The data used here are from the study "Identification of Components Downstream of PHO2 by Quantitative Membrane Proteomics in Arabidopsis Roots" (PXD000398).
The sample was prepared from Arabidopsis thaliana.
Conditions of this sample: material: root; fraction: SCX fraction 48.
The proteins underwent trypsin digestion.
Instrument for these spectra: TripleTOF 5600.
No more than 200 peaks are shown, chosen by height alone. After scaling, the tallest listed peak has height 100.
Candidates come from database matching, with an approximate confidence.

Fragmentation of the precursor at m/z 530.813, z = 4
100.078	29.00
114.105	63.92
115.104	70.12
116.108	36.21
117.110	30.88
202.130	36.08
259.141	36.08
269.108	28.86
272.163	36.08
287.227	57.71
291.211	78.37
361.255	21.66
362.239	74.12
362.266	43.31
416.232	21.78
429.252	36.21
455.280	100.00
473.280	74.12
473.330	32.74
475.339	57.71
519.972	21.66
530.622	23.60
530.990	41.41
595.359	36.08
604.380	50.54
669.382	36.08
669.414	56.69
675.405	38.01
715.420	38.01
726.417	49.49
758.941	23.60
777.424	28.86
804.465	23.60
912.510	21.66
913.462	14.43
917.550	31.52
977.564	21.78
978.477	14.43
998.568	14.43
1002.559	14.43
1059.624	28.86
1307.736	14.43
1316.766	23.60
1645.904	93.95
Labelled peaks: y1 291.211, y3 475.339, y4 604.380, y5 675.405, y6 804.465, y7 917.550, y10²⁺ 726.417, b1 202.130, b4 473.280, b6 669.414, b10 1316.766, b12²⁺ 758.941, b13 1645.904, b4-H2O 455.280, LGT internal 272.163, tag reporter 114.105, tag reporter 115.104, tag reporter 116.108, tag reporter 117.110
Candidate peptides: {"(itraq4)-GLGTPVFDK(itraq4)LEAELAK(itraq4)": 0.99}
Mods: an iTRAQ 4-plex tag on the N-terminus, an iTRAQ 4-plex tag on K9 and an iTRAQ 4-plex tag on K16 | Bonds covered: 9 of 15